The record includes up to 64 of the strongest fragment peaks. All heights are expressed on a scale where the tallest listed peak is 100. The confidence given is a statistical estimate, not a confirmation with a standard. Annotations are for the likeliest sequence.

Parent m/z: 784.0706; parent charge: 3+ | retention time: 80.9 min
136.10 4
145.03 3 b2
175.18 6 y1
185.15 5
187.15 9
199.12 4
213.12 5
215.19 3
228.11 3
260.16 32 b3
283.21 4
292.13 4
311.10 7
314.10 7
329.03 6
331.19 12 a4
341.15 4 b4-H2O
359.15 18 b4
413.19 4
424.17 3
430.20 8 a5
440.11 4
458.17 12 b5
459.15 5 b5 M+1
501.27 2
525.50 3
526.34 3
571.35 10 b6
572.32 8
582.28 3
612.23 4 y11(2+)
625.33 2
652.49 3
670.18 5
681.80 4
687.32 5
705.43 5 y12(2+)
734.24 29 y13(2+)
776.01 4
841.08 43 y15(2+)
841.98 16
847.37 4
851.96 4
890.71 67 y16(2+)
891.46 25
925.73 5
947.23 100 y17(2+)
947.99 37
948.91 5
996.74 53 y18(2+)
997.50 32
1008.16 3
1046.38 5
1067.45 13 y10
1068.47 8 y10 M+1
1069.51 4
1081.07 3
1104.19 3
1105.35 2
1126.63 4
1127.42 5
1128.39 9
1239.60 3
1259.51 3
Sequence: SGDVVIVLTGWRPGSGFTNTMR
Confidence: very high, 99%
Modified residues: none
Theoretical neutral mass: 2349.1899 Da
Precursor mass error: +0.0 ppm
Measured neutral mass: 2349.190 Da
Residues the ladder does not order: S1-G2, L8-T9, P13-M21

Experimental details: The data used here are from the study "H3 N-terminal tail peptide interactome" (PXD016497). The sample was sourced from Xenopus laevis. Sample details: material: egg extract; extract: biotinylated H3.3 N-terminal tail peptide pull-down, streptavidin beads. Proteins were subjected to digestion with trypsin. Fragmentation by HCD; spectra measured on Orbitrap Fusion. Expect fragment mass errors of up to 0.5 m/z.